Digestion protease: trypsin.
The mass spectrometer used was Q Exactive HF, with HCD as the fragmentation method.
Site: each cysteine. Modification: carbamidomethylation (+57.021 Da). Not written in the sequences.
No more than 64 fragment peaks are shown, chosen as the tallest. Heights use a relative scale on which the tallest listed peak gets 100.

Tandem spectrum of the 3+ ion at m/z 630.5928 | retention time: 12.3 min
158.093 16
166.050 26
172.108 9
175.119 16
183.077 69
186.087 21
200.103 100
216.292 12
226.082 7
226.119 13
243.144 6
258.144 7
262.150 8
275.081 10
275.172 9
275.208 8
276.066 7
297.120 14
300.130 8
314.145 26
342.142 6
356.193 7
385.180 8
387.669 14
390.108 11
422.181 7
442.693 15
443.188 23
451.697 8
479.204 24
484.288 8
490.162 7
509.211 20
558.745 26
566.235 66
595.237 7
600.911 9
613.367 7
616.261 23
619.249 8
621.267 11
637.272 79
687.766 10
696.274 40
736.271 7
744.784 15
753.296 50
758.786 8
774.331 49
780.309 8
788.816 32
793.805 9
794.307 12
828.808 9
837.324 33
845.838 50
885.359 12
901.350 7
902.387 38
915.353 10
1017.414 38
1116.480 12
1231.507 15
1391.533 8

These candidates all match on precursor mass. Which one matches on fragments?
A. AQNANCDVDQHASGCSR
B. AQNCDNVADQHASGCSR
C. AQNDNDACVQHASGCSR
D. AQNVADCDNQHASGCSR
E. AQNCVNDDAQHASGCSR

A

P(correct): 99%
Matched peaks:
| m/z | ion |
|---|---|
| 175.119 | y1+ |
| 262.150 | y2+ |
| 422.181 | y3+ |
| 479.204 | y4+ |
| 566.235 | y5+ |
| 637.272 | y6+ |
| 774.331 | y7+ |
| 387.669 | y7++ |
| 902.387 | y8+ |
| 451.697 | y8++ |
| 1017.414 | y9+ |
| 509.211 | y9++ |
| 1116.480 | y10+ |
| 558.745 | y10++ |
| 1231.507 | y11+ |
| 616.261 | y11++ |
| 1391.533 | y12+ |
| 696.274 | y12++ |
| 753.296 | y13++ |
| 788.816 | y14++ |
| 845.838 | y15++ |
| 200.103 | b2+ |
| 314.145 | b3+ |
| 385.180 | b4+ |
| 158.093 | y1-NH3+ |
| 885.359 | y8-NH3+ |
| 442.693 | y8-H2O++ |
| 443.188 | y8-NH3++ |
| 687.766 | y12-NH3++ |
| 744.784 | y13-NH3++ |
| 780.309 | y14-NH3++ |
| 837.324 | y15-NH3++ |
| 901.350 | y16-NH3++ |
| 183.077 | b2-NH3+ |
| 297.120 | b3-NH3+ |
| 172.108 | a2+ |
| 186.087 | internal NA |
| 275.081 | internal NC |
| 276.066 | internal CD |
| 300.130 | internal NAN |
| 390.108 | internal NCD |
| 490.162 | internal CDVD |